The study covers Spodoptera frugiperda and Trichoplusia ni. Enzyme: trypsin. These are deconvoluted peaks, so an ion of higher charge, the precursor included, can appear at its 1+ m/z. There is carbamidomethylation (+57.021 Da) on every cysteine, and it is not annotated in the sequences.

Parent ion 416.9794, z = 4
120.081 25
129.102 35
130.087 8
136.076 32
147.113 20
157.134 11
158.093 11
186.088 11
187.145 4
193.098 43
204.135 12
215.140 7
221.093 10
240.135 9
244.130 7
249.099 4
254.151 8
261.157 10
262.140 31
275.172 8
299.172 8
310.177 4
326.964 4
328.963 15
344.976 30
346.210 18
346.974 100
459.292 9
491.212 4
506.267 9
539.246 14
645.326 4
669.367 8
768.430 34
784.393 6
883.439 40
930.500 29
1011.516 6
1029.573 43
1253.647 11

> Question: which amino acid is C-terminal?
Lysine (K).

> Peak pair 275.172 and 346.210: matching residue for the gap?
The separation is 71.038, consistent with alanine (A) at residue mass 71.037.

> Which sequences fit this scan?
LNAIIEKN(deam)DGHIAAGK, 95%

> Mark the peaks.
y9 (883.439) | y1-H2O (129.102) | y1 (147.113) | y4 (346.210) | y2 (204.135) | y12 (1253.647) | y10++ (506.267) | y5 (459.292) | b3 (299.172) | y1-NH3 (130.087) | y3 (275.172) | y10 (1011.516)

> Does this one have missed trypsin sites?
The number of missed sites is 1: after K7.